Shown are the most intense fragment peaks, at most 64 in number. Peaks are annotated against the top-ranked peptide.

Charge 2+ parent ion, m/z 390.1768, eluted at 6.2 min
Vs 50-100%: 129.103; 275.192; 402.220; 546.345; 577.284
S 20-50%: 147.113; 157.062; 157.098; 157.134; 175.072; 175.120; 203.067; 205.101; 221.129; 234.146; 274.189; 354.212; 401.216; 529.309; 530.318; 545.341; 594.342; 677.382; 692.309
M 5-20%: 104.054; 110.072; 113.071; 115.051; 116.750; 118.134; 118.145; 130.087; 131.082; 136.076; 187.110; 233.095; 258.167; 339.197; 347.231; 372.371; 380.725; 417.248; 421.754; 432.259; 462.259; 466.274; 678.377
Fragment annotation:
  147.113 y1
  234.146 y2
  347.231 y3
  462.259 y4
  577.284 y5
  692.309 y6
  203.067 b2
  129.103 y1-H2O
  130.087 y1-NH3
  175.072 a2
Likeliest peptide: SDDDLSK [99%]
Chemical formula: C30H50N8O16; Calculated mass: 778.3345 Da; Bonds covered: 6 of 6; Source protein: ATP-dependent Clp protease ATP-binding subunit ClpX (clpX, A0A4P6I2L7); Neutral mass: 778.339 Da; Order not shown by the fragments: none

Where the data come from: Sample conditions: material: cells; genotype: wild type; treatment: electron donor: ethanol; dose: 20 mM; medium: sulfate basal medium with cobalt and vitamin B12; time: mid-exponential phase. Protease: trypsin. Tandem mass spectra were obtained on Orbitrap Exploris 480 by means of HCD fragmentation.